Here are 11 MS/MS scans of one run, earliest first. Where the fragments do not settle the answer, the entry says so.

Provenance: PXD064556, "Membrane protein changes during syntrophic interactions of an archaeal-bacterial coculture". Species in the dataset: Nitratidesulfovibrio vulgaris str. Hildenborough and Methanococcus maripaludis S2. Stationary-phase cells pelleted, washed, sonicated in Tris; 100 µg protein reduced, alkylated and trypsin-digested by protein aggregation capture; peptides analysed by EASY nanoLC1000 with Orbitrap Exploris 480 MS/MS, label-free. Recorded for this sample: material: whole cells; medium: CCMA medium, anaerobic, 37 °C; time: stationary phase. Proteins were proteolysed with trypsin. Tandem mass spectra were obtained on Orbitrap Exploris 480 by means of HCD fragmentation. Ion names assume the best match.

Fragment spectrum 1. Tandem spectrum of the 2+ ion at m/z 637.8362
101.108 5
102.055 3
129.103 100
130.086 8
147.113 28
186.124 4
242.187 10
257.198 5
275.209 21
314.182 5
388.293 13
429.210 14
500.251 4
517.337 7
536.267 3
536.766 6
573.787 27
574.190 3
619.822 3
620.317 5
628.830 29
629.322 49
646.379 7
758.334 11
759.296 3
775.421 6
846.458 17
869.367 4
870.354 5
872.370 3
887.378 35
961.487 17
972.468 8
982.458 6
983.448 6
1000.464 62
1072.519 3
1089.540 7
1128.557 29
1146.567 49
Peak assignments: 129.103 -> y1-18, 1000.464 -> b9, 629.322 -> prec-17^2, 1146.567 -> y10, 887.378 -> b8, 628.830 -> prec-18^2, 1128.557 -> b10, 147.113 -> y1, 573.787 -> y10^2, 275.209 -> y2, 846.458 -> y7, 961.487 -> y8, 429.210 -> b4, 388.293 -> y3, 758.334 -> b7, 242.187 -> internal LK, 972.468 -> a9, 130.086 -> y1-17, 1089.540 -> y9, 646.379 -> y5, 517.337 -> y4, 775.421 -> y6, 982.458 -> b9-18, 536.766 -> y9-17^2, 101.108 -> a1, 314.182 -> b3, 257.198 -> y2-18, 870.354 -> b8-17, 869.367 -> b8-18, 186.124 -> b2, 500.251 -> b5, 1072.519 -> y9-17, 102.055 -> E immonium, 536.267 -> y9-18^2
Sequence: KGQDAEEELKK - 99%
Theoretical neutral mass: 1273.6514 Da
Mass error: +5.1 ppm
Share of listed intensity explained: 96%
Protein: Small ribosomal subunit protein uS2 (rpsB, Q72DQ5)
Protein positions: 232-242
Protein's organism: Nitratidesulfovibrio vulgaris
Order not fixed by the main ion series: none

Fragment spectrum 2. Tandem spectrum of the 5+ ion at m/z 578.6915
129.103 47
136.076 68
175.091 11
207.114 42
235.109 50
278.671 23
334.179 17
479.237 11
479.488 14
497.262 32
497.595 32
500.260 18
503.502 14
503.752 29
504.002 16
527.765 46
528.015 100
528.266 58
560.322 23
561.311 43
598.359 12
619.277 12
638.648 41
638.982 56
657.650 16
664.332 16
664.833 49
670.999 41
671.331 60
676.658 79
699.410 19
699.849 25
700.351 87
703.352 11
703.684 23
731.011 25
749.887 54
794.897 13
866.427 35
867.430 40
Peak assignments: 676.658 -> y21^3, 136.076 -> Y immonium, 638.982 -> y19^3 isotope, 638.648 -> y19^3, 867.430 -> b26^3, 731.011 -> y22^3, 699.410 -> b6, 657.650 -> y20^3, 794.897 -> y16^2, 598.359 -> b5
Sequence: KIIQDTYGGMGHHGGGAFSGKDASKVDR - 90%
Theoretical neutral mass: 2888.3988 Da
Mass error: +7.7 ppm
Share of listed intensity explained: 26%
Protein: S-adenosylmethionine synthase (metK, Q729A3)
Protein positions: 252-279
Protein's organism: Nitratidesulfovibrio vulgaris
Order not fixed by the main ion series: K1-D5, M10-H12, H13-V26, D27-R28

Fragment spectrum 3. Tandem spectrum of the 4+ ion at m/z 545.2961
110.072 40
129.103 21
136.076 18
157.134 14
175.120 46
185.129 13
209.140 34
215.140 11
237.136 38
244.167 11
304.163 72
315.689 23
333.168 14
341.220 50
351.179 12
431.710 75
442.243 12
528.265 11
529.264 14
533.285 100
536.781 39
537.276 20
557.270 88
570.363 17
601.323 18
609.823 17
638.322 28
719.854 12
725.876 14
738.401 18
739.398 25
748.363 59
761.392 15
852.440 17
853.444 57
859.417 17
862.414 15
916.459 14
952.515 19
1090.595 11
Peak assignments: 748.363 -> y14^2, 175.120 -> y1, 110.072 -> H immonium, 638.322 -> y12^2, 136.076 -> Y immonium, 738.401 -> y6, 570.363 -> b6, 852.440 -> y16-18^2, 719.854 -> y13^2
Sequence: GKTVAIIGYGSQGHAHAQNLR - 90%
Theoretical neutral mass: 2177.1454 Da
Mass error: +4.5 ppm
Share of listed intensity explained: 22%
Protein: Ketol-acid reductoisomerase (NADP(+)) (ilvC, Q72CA6)
Protein positions: 16-36
Protein's organism: Nitratidesulfovibrio vulgaris
Order not fixed by the main ion series: G1-I6, G10-A15, H16-L20

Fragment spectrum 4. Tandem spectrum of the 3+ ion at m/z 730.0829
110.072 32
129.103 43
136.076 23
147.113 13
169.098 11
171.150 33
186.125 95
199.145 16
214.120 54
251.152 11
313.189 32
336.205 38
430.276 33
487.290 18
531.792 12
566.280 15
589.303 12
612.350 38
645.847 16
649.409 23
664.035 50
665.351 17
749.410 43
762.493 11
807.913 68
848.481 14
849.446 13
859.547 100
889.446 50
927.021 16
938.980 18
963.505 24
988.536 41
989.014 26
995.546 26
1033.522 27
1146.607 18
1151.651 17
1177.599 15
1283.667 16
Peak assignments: 859.547 -> y8, 664.035 -> y17^3, 129.103 -> y1-18, 336.205 -> b3, 430.276 -> y8^2, 171.150 -> a2, 110.072 -> H immonium, 995.546 -> y17^2, 136.076 -> Y immonium, 649.409 -> y6, 1151.651 -> y10, 665.351 -> b11^2, 199.145 -> b2, 927.021 -> y16^2, 147.113 -> y1, 762.493 -> y7
Sequence: VVHLDKPFTYEPLGFGIKK - 90%
Theoretical neutral mass: 2187.2092 Da
Mass error: +8.1 ppm
Share of listed intensity explained: 42%
Protein: Amino acid ABC transporter, periplasmic amino acid-binding protein (DVU_0966, Q72DG3)
Protein positions: 214-232
Protein's organism: Nitratidesulfovibrio vulgaris
Order not fixed by the main ion series: L4-T9, Y10-E11, G14-K18
Another precursor seems to contribute: NVVVYPYAHLSSDLGSPATAK/3 at m/z 730.38, with 214.120 -> b2, 313.189 -> b3, 487.290 -> y5, 1033.522 -> y11, 1146.607 -> y12, 1283.667 -> y13

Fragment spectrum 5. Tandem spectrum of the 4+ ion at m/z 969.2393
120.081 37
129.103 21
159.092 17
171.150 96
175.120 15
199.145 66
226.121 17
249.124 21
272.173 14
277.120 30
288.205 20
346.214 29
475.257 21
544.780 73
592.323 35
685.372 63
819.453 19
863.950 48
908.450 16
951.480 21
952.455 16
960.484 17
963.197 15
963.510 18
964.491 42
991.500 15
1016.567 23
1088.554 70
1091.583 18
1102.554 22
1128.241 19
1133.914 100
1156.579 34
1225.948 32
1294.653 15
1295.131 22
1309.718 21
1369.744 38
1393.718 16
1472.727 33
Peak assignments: 1133.914 -> y32^3, 171.150 -> a2, 544.780 -> y10^2, 1088.554 -> y10, 199.145 -> b2, 120.081 -> F immonium, 592.323 -> y5, 1472.727 -> y14, 1225.948 -> y34^3, 277.120 -> internal FE, 346.214 -> b3, 475.257 -> b4, 249.124 -> internal FE-28, 819.453 -> y7, 226.121 -> internal PAG, 1393.718 -> b26^2, 175.120 -> y1, 991.500 -> y9
Sequence: VVFEPAGAVGEIKTVEMHHEQLPSAEPGDNIGFNVR - 90%
Theoretical neutral mass: 3872.9156 Da
Mass error: +3.2 ppm
Share of listed intensity explained: 57%
Protein: Elongation factor 1-alpha (tuf, Q6LXI1)
Protein positions: 261-296
Protein's organism: Methanococcus maripaludis
Order not fixed by the main ion series: P5-L22, P23-E26, G28-D29, N30-I31, G32-V35

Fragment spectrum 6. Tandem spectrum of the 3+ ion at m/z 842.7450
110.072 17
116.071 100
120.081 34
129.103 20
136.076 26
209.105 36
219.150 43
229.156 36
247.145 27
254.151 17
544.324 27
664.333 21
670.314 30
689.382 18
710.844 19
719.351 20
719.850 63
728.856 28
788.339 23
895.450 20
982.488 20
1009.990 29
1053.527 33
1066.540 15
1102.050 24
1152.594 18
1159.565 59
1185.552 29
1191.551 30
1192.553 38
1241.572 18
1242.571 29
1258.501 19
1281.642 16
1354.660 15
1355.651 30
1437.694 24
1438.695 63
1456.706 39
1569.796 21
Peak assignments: 1159.565 -> y22^2, 209.105 -> b2, 1009.990 -> y19^2, 1102.050 -> y21^2, 895.450 -> y17^2, 710.844 -> b13^2, 110.072 -> H immonium, 1066.540 -> y20^2
Sequence: AHDAINDAVEEVRGIANATESGMR - 90%
Theoretical neutral mass: 2525.1929 Da
Mass error: +8.0 ppm
Share of listed intensity explained: 18%
Protein: Methyl-accepting chemotaxis protein (DVU_1884, Q72AV6)
Protein positions: 752-775
Protein's organism: Nitratidesulfovibrio vulgaris
Order not fixed by the main ion series: A1-H2, N6-D7, A8-R13, G14-R24

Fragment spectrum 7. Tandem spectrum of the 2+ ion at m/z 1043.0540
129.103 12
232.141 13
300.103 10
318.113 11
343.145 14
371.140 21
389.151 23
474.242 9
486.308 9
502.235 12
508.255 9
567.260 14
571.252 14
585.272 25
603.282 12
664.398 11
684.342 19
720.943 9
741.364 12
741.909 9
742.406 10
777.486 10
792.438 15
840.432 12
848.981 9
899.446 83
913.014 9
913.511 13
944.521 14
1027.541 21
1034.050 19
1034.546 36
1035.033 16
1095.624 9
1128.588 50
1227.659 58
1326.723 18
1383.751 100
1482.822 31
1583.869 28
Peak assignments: 1383.751 -> y12, 899.446 -> y7, 1227.659 -> y10, 1128.588 -> y9, 1034.546 -> prec-17^2, 1482.822 -> y13, 1583.869 -> y14, 585.272 -> b6-18, 389.151 -> b4, 1027.541 -> y8, 371.140 -> b4-18, 1034.050 -> prec-18^2, 684.342 -> b7-18, 1326.723 -> y11, 792.438 -> y14^2, 232.141 -> y2, 913.511 -> y17^2 isotope, 502.235 -> b5, 741.364 -> b8-18, 840.432 -> b9-18, 603.282 -> b6, 318.113 -> b3, 742.406 -> y13^2 isotope, 300.103 -> b3-18, 848.981 -> y15^2, 913.014 -> y17^2, 741.909 -> y13^2, 508.255 -> y4, 474.242 -> a5
Sequence: EMGALTVGVVTKPFFFEGR - 99%
Theoretical neutral mass: 2084.0765 Da
Mass error: +8.1 ppm
Share of listed intensity explained: 84%
Protein: Cell division protein FtsZ (ftsZ, Q728V3)
Protein positions: 123-141
Protein's organism: Nitratidesulfovibrio vulgaris
Order not fixed by the main ion series: E1-M2, P13-F15, F16-E17, G18-R19

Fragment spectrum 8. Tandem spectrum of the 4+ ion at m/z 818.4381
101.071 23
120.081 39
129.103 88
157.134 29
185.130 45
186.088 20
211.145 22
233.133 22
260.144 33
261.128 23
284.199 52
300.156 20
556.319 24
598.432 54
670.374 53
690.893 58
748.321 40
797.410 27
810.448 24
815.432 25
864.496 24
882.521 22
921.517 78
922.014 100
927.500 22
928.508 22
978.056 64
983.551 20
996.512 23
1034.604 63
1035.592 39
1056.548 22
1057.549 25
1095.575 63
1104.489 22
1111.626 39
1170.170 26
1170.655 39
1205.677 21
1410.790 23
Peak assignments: 922.014 -> y17^2 isotope, 129.103 -> y1-18, 921.517 -> y17^2, 978.056 -> y18^2, 1034.604 -> y19^2, 598.432 -> y5, 748.321 -> b7, 120.081 -> F immonium, 797.410 -> b8-64, 1170.170 -> y22^2, 864.496 -> y16^2, 261.128 -> b2, 1104.489 -> b11, 233.133 -> a2, 927.500 -> y27^3, 1205.677 -> y23^2, 300.156 -> internal GEI
Sequence: M[Oxidation]LETAGEIADGVLINASNPKDFEAAVPLIKK - 90%
Theoretical neutral mass: 3269.7217 Da
Mass error: +0.5 ppm
Share of listed intensity explained: 50%
Protein: 5,10-methylenetetrahydromethanopterin reductase (mer, Q6M159)
Protein positions: 155-185
Protein's organism: Methanococcus maripaludis
Order not fixed by the main ion series: M1-L2, E3-T4, A5-E7, D10-G11, A16-V26, P27-K31

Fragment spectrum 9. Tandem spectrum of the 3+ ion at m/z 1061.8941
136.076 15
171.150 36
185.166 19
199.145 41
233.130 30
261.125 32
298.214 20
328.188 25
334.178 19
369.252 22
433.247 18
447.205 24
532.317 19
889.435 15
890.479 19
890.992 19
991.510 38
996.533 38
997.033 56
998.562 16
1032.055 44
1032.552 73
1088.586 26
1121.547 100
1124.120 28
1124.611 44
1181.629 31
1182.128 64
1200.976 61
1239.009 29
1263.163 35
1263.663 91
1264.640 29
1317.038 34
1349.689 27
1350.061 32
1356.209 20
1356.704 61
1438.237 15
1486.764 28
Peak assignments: 1121.547 -> b9, 1263.663 -> y24^2 isotope, 1032.552 -> y20^2 isotope, 1182.128 -> y23^2 isotope, 1356.704 -> y25^2 isotope, 997.033 -> y19^2 isotope, 1032.055 -> y20^2, 996.533 -> y19^2, 1263.163 -> y24^2, 1181.629 -> y23^2, 1124.120 -> y22^2, 1088.586 -> y21^2, 328.188 -> internal DVL, 447.205 -> internal PYW, 1356.209 -> y25^2, 890.479 -> y17^2, 185.166 -> a2, 136.076 -> Y immonium
Sequence: VLPYWYDAIAPDLMAGRDVLVAAHGNSLR - 90%
Theoretical neutral mass: 3182.6335 Da
Mass error: +8.5 ppm
Share of listed intensity explained: 55%
Protein: 2,3-bisphosphoglycerate-dependent phosphoglycerate mutase (gpmA, Q727C0)
Protein positions: 159-187
Protein's organism: Nitratidesulfovibrio vulgaris
Order not fixed by the main ion series: V1-Y4, P11-D12, L13-R29

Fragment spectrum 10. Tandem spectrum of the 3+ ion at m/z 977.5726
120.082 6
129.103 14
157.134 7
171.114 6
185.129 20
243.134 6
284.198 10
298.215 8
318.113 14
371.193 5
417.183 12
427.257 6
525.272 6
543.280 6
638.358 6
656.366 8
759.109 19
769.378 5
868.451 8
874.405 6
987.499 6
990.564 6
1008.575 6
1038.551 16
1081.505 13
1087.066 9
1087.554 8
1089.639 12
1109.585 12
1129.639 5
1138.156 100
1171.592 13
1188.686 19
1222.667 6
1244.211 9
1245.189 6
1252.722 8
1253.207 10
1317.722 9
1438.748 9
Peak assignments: 1138.156 -> y23^2, 185.129 -> b2, 1188.686 -> y24^2, 129.103 -> y1-18, 1089.639 -> y22^2, 1244.211 -> y25-17^2, 656.366 -> b6, 1252.722 -> y25^2, 298.215 -> b3, 157.134 -> a2, 243.134 -> internal LE, 171.114 -> internal GI, 427.257 -> b4, 638.358 -> b6-18, 1129.639 -> y23-17^2, 371.193 -> internal LEQ
Sequence: IALEQTPPELAADIVDRGIVLTGGGALLK - 60%
Another precursor seems to contribute: DMAVVSEIAGIVTYAGETK/2 at m/z 977.51, with 318.113 -> b3, 417.183 -> b4, 769.378 -> y7, 868.451 -> y8, 1038.551 -> y10, 1109.585 -> y11, 1438.748 -> y14

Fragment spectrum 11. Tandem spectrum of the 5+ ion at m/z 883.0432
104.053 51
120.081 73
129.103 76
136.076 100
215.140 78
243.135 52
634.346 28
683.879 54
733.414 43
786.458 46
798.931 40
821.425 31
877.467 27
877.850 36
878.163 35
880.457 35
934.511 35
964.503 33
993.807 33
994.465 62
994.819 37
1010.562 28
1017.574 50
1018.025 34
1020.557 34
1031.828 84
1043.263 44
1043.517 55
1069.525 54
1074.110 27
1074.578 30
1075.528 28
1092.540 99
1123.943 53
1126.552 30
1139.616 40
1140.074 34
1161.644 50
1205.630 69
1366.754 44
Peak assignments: 136.076 -> Y immonium, 1092.540 -> b10, 1031.828 -> y27^3, 215.140 -> a2, 129.103 -> y1-18, 120.081 -> F immonium, 1205.630 -> b11, 683.879 -> y12^2, 1069.525 -> y28^3, 243.135 -> b2, 104.053 -> M immonium, 1366.754 -> y12, 733.414 -> y13^2, 798.931 -> y14^2, 1139.616 -> y9, 880.457 -> y15^2, 1140.074 -> y20^2, 993.807 -> y26^3, 1075.528 -> b10-17, 1010.562 -> y8
Sequence: LEDTIKGFMGILNGDYDHLAEGDFYMVGGIEMALEKYKK - 90%
Theoretical neutral mass: 4410.1262 Da
Mass error: +12.1 ppm
Share of listed intensity explained: 59%
Protein: ATP synthase subunit beta (atpD, Q72E04)
Protein positions: 428-466
Protein's organism: Nitratidesulfovibrio vulgaris
Order not fixed by the main ion series: L1-E2, D3-G10, G14-L19, A20-F24, G28-I30, M32-K39